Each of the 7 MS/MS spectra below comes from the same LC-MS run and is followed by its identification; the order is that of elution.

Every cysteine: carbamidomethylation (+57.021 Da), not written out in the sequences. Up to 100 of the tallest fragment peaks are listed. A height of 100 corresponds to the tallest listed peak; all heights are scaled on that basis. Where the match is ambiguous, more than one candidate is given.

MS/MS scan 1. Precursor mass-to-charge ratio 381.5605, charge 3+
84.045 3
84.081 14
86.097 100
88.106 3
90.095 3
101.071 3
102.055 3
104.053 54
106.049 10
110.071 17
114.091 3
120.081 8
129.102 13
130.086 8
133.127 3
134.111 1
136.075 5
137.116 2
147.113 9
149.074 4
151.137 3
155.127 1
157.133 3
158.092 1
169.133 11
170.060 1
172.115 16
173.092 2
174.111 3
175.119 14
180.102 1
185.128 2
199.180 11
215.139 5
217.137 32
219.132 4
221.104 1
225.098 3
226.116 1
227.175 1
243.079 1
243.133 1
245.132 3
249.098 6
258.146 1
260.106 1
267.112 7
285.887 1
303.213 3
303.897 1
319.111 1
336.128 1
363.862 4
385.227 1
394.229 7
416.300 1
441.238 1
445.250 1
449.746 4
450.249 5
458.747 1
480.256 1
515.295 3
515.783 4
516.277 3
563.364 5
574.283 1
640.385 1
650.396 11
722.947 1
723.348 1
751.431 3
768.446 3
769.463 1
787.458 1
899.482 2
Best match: LLEHSFIKR 99%
Interpreted peaks: 175.119 y1 +R; 303.213 y2 +K; 416.300 y3 +I; 563.364 y4 +F; 650.396 y5 +S; 787.458 y6 +H; 394.229 y6 2+; 458.747 y7 2+ +E; 515.295 y8 2+ +L; 227.175 b2 +LL; 158.092 y1-NH3; 385.227 y6-H2O 2+; 899.482 y7-NH3; 449.746 y7-H2O 2+; 199.180 a2; 215.139 int LE-CO; 225.098 int HS; 243.133 int LE; 84.045 E-H2O immonium; 84.081 K-NH3 immonium; 86.097 L/I immonium; 102.055 E immonium; 110.071 H immonium; 120.081 F immonium

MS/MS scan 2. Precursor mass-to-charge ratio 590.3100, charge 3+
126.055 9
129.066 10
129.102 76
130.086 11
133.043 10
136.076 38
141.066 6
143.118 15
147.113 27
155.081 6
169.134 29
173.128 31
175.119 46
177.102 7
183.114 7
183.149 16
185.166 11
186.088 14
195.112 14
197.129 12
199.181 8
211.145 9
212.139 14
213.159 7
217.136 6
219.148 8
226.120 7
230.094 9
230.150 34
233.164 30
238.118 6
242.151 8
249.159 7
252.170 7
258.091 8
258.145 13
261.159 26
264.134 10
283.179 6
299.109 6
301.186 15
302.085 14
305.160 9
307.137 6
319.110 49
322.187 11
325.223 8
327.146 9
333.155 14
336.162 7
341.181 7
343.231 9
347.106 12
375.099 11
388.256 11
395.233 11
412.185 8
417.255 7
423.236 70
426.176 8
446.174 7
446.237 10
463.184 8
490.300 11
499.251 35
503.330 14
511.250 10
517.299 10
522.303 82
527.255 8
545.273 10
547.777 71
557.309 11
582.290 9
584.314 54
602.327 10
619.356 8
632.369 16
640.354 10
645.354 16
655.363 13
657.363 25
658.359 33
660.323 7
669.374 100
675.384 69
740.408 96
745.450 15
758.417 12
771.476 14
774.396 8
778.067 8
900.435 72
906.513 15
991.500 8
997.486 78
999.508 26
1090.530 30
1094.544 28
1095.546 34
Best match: TKLFGQPPCAFVTFR 99%
Interpreted peaks: 175.119 y1 +R; 322.187 y2 +F; 423.236 y3 +T; 522.303 y4 +V; 669.374 y5 +F; 740.408 y6 +A; 900.435 y7 +C; 997.486 y8 +P; 499.251 y8 2+; 1094.544 y9 +P; 547.777 y9 2+; 230.150 b2 +TK; 343.231 b3 +L; 490.300 b4 +F; 675.384 b6 +GQ; 305.160 y2-NH3; 212.139 b2-H2O; 325.223 b3-H2O; 657.363 b6-H2O; 658.359 b6-NH3; 584.314 parent-H2O 3+; 186.088 int GQ; 195.112 int PP; 226.120 int QP; 230.094 int PC-CO; 233.164 int LF-CO; 258.091 int PC; 261.159 int LF; 333.155 int FGQ; 446.237 int LFGQ; 133.043 C(cam) immonium; 1095.546 y9 M+1

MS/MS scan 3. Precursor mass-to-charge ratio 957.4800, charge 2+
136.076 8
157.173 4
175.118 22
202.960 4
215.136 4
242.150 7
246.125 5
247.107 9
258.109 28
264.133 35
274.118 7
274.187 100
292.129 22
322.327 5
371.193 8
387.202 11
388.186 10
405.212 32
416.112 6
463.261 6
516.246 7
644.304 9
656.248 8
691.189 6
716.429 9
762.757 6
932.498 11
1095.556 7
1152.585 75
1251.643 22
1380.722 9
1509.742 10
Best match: QYLQ[Deamidated]EVGYTDTILDVR 85% or QYLQEVGYTDTILDVR picked at isotope +1 10%
Interpreted peaks (best match): 175.118 y1 +R; 274.187 y2 +V; 716.429 y6; 932.498 y8 +TD; 1095.556 y9 +Y; 1152.585 y10 +G; 1251.643 y11 +V; 1509.742 y13 +Q[Deamidated]E; 292.129 b2 +QY; 405.212 b3 +L; 274.118 b2-H2O; 387.202 b3-H2O; 388.186 b3-NH3; 516.246 b4-H2O; 264.133 a2; 136.076 Y immonium

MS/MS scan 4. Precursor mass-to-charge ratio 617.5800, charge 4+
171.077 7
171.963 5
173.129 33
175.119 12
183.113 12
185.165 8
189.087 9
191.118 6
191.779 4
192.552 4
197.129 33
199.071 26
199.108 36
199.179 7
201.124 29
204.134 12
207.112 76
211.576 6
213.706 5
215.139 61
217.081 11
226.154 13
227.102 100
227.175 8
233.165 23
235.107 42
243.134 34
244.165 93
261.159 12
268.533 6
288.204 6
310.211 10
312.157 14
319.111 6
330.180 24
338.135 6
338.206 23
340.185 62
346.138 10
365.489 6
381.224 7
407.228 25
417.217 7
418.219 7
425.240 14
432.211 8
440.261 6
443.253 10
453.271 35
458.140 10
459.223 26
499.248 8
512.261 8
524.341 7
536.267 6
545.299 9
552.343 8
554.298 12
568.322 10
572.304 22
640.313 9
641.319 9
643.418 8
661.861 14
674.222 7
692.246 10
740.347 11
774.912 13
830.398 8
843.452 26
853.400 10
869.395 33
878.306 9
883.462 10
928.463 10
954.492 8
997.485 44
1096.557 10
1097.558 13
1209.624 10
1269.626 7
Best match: ELISFLSEPEILVKENNMHPK 99%
Interpreted peaks: 244.165 y2 +PK; 381.224 y3 +H; 191.118 y3 2+; 512.261 y4 +M; 740.347 y6 +NN; 869.395 y7 +E; 997.485 y8 +K; 499.248 y8 2+; 1096.557 y9 +V; 1209.624 y10 +L; 661.861 y11 2+ +I; 774.912 y13 2+ +PE; 243.134 b2 +EL; 443.253 b4 +IS; 226.154 y2-H2O; 338.206 b3-H2O; 425.240 b4-H2O; 572.304 b5-H2O; 215.139 a2; 340.185 int PEI; 453.271 int PEIL; 1097.558 y9 M+1

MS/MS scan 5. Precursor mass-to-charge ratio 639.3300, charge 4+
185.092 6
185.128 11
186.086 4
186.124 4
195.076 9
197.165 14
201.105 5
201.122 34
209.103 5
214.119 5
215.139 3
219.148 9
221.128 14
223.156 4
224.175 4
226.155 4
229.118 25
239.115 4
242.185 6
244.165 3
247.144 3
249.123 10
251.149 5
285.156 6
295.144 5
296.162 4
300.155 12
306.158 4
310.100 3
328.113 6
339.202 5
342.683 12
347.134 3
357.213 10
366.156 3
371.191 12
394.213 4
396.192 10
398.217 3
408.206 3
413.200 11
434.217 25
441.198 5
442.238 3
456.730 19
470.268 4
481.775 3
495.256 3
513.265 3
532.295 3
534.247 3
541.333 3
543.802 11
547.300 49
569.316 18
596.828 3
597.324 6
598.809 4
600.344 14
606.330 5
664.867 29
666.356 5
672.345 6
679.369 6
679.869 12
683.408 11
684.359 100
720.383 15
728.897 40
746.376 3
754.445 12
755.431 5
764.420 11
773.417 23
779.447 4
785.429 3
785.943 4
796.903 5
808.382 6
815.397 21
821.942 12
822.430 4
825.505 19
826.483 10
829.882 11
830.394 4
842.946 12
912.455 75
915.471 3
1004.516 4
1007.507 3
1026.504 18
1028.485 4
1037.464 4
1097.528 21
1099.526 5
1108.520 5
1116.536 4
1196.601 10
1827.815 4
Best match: KLDLAAAAAHTFFVANPMHLQMR picked at isotope +1 90%
Interpreted peaks: 306.158 y2 +MR; 434.217 y3 +Q; 547.300 y4 +L; 684.359 y5 +H; 342.683 y5 2+; 815.397 y6 +M; 408.206 y6 2+; 912.455 y7 +P; 456.730 y7 2+; 1026.504 y8 +N; 1097.528 y9 +A; 1196.601 y10 +V; 598.809 y10 2+; 672.345 y11 2+ +F; 242.185 b2 +KL; 357.213 b3 +D; 541.333 b5 +LA; 683.408 b7 +AA; 754.445 b8 +A; 481.775 b10 2+ +AH; 532.295 b11 2+ +T; 679.369 b13 2+ +FF; 728.897 b14 2+ +V; 764.420 b15 2+ +A; 209.103 y3-NH3 2+; 224.175 b2-H2O; 339.202 b3-H2O; 596.828 b12-H2O 2+; 597.324 b12-NH3 2+; 720.383 b14-NH3 2+; 185.128 int LA; 186.086 int AN; 201.122 int LD-CO; 214.119 int AAA; 219.148 int FV-CO; 221.128 int TF-CO; 223.156 int HL-CO; 229.118 int LD; 239.115 int HT; 247.144 int FV; 249.123 int TF; 251.149 int HL; 285.156 int VAN; 295.144 int FF; 300.155 int DLA; 366.156 int PMH; 371.191 int DLAA; 394.213 int FFV; 396.192 int TFF; 495.256 int TFFV; 679.869 b13 2+ M+1

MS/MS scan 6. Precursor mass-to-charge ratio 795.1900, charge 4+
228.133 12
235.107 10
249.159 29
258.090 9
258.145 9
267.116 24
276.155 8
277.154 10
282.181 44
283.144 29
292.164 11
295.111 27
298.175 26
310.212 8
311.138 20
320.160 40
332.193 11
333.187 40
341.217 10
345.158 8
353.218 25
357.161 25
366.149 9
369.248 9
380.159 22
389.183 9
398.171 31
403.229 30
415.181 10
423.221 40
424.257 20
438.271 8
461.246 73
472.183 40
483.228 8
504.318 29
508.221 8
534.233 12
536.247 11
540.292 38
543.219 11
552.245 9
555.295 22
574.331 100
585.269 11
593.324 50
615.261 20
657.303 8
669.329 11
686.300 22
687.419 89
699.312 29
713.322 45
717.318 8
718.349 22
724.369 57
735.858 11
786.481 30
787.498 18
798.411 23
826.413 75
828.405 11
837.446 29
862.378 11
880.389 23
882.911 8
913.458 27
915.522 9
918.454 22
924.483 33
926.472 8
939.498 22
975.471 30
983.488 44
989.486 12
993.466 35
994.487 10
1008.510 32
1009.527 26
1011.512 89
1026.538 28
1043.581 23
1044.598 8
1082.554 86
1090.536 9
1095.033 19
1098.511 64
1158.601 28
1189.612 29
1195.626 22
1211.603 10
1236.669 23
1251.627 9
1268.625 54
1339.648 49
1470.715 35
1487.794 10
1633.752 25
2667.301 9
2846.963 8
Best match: IPCVDAGLISPLVQLLNSKDQEVLLQTGR picked at isotope +1 90%
Interpreted peaks: 333.187 y3 +TGR; 461.246 y4 +Q; 574.331 y5 +L; 687.419 y6 +L; 786.481 y7 +V; 915.522 y8 +E; 1043.581 y9 +Q; 1158.601 y10 +D; 1487.794 y13 +NSK; 585.269 b5; 713.322 b7 +AG; 826.413 b8 +L; 939.498 b9 +I; 1026.538 b10 +S; 1236.669 b12 +PL; 1008.510 b10-H2O; 298.175 int ISP; 310.212 int PLV; 341.217 int LVQ; 357.161 int PCV; 438.271 int PLVQ; 472.183 int PCVD; 543.219 int PCVDA

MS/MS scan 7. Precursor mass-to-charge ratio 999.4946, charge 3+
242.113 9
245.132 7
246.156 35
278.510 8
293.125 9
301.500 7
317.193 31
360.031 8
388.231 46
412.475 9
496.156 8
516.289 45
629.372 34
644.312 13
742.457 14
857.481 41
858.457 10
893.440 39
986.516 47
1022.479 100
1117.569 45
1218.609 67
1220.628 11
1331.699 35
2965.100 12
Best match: VHDLEEGLEPGSSALMLTMEDLLQAAAR 90%
Interpreted peaks: 246.156 y2 +AR; 317.193 y3 +A; 388.231 y4 +A; 516.289 y5 +Q; 629.372 y6 +L; 742.457 y7 +L; 857.481 y8 +D; 986.516 y9 +E; 1117.569 y10 +M; 1218.609 y11 +T; 1331.699 y12 +L; 893.440 b8; 1022.479 b9 +E; 242.113 int PGS; 245.132 int LM

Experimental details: Biological source: Homo sapiens. Digestion was done with trypsin. Fragmentation type: HCD.